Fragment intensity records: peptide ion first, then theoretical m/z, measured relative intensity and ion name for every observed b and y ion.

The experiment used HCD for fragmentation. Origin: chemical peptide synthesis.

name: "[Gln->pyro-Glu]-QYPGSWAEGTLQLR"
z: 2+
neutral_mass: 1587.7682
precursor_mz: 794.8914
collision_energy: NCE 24
peakList:
  175.119: 5  # y1
  288.203: 6  # y2
  372.155: 1  # b3
  416.262: 7  # y3
  429.177: 3  # b4
  516.209: 5  # b5
  529.346: 6  # y4
  537.291: 1  # y9++
  630.393: 4  # y5
  657.844: 100  # y12++
  687.415: 22  # y6
  702.288: 4  # b6
  773.325: 6  # b7
  816.457: 18  # y7
  887.495: 26  # y8
  902.368: 1  # b8
  1073.574: 10  # y9
  1160.606: 2  # y10
  1217.627: 2  # y11

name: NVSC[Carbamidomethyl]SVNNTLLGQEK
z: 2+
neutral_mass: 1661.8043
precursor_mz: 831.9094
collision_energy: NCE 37
peakList:
  147.113: 11  # y1
  214.119: 79  # b2
  276.155: 25  # y2
  301.151: 18  # b3
  404.214: 10  # y3
  461.235: 100  # y4
  548.213: 5  # b5
  574.320: 70  # y5
  647.282: 2  # b6
  687.404: 30  # y6
  788.451: 20  # y7
  902.494: 18  # y8
  1016.537: 36  # y9
  1115.605: 11  # y10
  1202.638: 18  # y11
  1362.668: 5  # y12
  1449.700: 15  # y13

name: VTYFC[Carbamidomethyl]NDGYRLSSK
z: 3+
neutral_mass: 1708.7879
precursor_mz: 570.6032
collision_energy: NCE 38
peakList:
  147.113: 30  # y1
  201.123: 49  # b2
  234.145: 28  # y2
  321.177: 17  # y3
  405.727: 17  # y7++
  434.261: 9  # y4
  463.241: 6  # y8++
  511.255: 2  # b4
  520.262: 11  # y9++
  590.362: 17  # y5
  600.277: 72  # y10++
  673.812: 64  # y11++
  753.425: 9  # y6
  755.343: 15  # y12++
  805.867: 6  # y13++
  810.447: 100  # y7
  925.474: 40  # y8
  1039.517: 70  # y9
  1199.547: 68  # y10
  1346.616: 26  # y11

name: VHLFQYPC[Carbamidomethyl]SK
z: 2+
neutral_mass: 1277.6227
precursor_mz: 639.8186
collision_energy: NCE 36
peakList:
  147.113: 8  # y1
  234.145: 13  # y2
  237.135: 97  # b2
  350.219: 31  # b3
  394.175: 15  # y3
  491.228: 100  # y4
  497.287: 3  # b4
  590.284: 7  # y9++
  625.346: 5  # b5
  654.292: 24  # y5
  782.350: 5  # y6
  788.409: 5  # b6
  929.419: 22  # y7
  1042.503: 17  # y8

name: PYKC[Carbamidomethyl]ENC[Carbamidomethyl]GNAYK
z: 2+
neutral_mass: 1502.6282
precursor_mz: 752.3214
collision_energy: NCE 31
peakList:
  147.113: 22  # y1
  261.123: 37  # b2
  310.176: 30  # y2
  381.213: 12  # y3
  389.218: 17  # b3
  495.256: 5  # y4
  549.249: 9  # b4
  552.278: 13  # y5
  558.216: 2  # y9++
  562.218: 4  # b9++
  597.737: 14  # b10++
  622.263: 100  # y10++
  678.292: 8  # b5
  679.269: 5  # b11++
  703.795: 44  # y11++
  712.308: 13  # y6
  792.334: 5  # b6
  826.351: 23  # y7
  952.365: 6  # b7
  955.394: 31  # y8
  1009.387: 2  # b8
  1115.424: 99  # y9
  1123.430: 6  # b9
  1194.467: 13  # b10
  1243.519: 46  # y10
  1357.530: 7  # b11
  1406.583: 12  # y11

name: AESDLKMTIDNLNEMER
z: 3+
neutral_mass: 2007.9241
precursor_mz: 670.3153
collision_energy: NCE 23
peakList:
  175.119: 5  # y1
  201.087: 42  # b2
  304.162: 5  # y2
  435.202: 16  # y3
  516.230: 11  # b5
  552.766: 5  # b10++
  564.245: 16  # y4
  609.787: 16  # b11++
  666.329: 16  # b12++
  678.288: 95  # y5
  747.358: 11  # y12++
  791.372: 11  # y6
  803.900: 11  # y13++
  861.413: 11  # y14++
  876.413: 11  # b8
  904.930: 95  # y15++
  905.415: 100  # y7
  1020.441: 16  # y8
  1104.524: 11  # b10
  1218.567: 16  # b11

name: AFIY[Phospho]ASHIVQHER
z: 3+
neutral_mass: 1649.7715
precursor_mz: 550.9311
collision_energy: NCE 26
peakList:
  175.119: 5  # y1
  219.113: 16  # b2
  332.197: 2  # b3
  435.681: 1  # b7++
  441.220: 3  # y3
  459.749: 2  # y7++
  503.265: 3  # y8++
  538.783: 8  # y9++
  541.757: 3  # b9++
  569.279: 6  # y4
  660.298: 53  # y10++
  668.347: 10  # y5
  716.840: 100  # y11++
  781.432: 3  # y6
  790.375: 7  # y12++
  870.355: 1  # b7

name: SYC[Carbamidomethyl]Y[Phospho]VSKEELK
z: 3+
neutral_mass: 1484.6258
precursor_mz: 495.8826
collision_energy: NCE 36
peakList:
  147.113: 100  # y1
  251.103: 24  # b2
  260.197: 72  # y2
  389.239: 18  # y3
  518.282: 29  # y4
  538.257: 30  # y8++
  618.273: 79  # y9++
  646.377: 25  # y5
  733.409: 75  # y6
  832.477: 49  # y7
  1075.507: 8  # y8

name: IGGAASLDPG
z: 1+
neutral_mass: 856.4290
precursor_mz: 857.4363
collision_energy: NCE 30
peakList:
  171.113: 3  # b2
  173.092: 88  # y2
  228.134: 32  # b3
  288.119: 30  # y3
  299.171: 56  # b4
  370.208: 47  # b5
  457.241: 61  # b6
  488.235: 5  # y5
  559.272: 5  # y6
  570.325: 23  # b7
  685.352: 100  # b8
  782.404: 3  # b9